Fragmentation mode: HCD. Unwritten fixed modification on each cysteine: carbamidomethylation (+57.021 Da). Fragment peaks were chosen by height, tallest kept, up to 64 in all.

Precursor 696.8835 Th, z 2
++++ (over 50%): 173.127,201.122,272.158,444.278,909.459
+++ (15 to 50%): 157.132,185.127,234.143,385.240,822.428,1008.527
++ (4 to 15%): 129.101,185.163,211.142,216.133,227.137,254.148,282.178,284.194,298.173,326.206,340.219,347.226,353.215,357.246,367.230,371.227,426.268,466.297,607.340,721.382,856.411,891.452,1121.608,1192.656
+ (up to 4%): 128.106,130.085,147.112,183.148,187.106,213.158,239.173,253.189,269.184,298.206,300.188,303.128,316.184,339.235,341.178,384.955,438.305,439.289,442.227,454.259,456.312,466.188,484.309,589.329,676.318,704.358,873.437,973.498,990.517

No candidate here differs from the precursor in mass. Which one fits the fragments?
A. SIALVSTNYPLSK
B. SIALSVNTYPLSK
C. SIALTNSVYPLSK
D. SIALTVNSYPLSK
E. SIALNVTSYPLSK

Final answer: A, SIALVSTNYPLSK. Compare the matched b and y ions: 15 for A, 12 for B, 11 for C, 11 for D and 11 for E.

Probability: 0.99
Peak labels:
b3 272.158
a2 173.127
y4 444.278
b2 201.122
y8 909.459
y9 1008.527
b4 385.240
int IA 185.127
y2 234.143
int IA-CO 157.132
y7 822.428
a4 357.246
b3-H2O 254.148
b4-H2O 367.230
y5 607.340
y6 721.382
y11 1192.656
y10 1121.608
y4-H2O 426.268
int ALVS 371.227
int LV-CO 185.163
int PLS 298.173
y2-H2O 216.133
int LVS-H2O 282.178
y8-H2O 891.452
b5-H2O 466.297
y1-H2O 129.101
y3 347.226
int ALV 284.194
int PL 211.142
b5 484.309
y5-H2O 589.329
y1 147.112
int PL-CO 183.148
int LVS 300.188
int STNY 466.188
y1-NH3 130.085
int VS 187.106
y6-NH3 704.358
y9-H2O 990.517
int LV 213.158
a5 456.312
int STN 303.128